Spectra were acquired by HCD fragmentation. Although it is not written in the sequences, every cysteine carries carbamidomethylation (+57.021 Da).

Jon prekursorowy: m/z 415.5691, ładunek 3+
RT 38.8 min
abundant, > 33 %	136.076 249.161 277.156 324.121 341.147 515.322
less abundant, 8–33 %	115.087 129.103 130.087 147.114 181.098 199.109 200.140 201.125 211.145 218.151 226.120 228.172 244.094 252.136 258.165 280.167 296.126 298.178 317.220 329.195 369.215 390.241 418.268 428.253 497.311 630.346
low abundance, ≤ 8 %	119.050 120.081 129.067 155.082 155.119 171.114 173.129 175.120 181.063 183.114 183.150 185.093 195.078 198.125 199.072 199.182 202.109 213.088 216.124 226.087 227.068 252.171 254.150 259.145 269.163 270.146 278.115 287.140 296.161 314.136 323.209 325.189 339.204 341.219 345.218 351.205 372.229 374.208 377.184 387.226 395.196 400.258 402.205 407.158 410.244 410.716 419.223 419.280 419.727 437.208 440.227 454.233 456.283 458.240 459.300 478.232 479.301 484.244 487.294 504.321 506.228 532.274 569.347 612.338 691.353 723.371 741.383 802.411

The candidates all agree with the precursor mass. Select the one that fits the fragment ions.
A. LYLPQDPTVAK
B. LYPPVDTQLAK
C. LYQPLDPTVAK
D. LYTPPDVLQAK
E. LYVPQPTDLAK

Best fit: A

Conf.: 99%
Labelled peaks:
249.161  a2
277.156  b2
515.322  y5
136.076  Y immonium
341.147  int. PQD
390.241  b3
218.151  y2
129.103  y1-H2O
226.120  int. PQ
497.311  y5-H2O
418.268  y4
317.220  y3
181.098  int. PT-H2O
280.167  int. PTV-H2O
147.114  y1
130.087  y1-NH3
298.178  int. PTV
258.165  y5²⁺
369.215  int. PTVA
199.109  int. PT
201.125  y2-NH3
211.145  int. LP
296.126  int. DPT-H2O
630.346  y6
200.140  y2-H2O
244.094  int. QD
171.114  int. VA
374.208  int. YLP
400.258  y4-H2O
183.150  int. LP-CO
487.294  b4
612.338  y6-H2O
454.233  int. LPQD
198.125  int. PQ-CO
339.204  int. LPQ
259.145  b2-H2O
372.229  b3-H2O
741.383  y7-NH3
459.300  a4
314.136  int. DPT
185.093  int. DP-CO
213.088  int. DP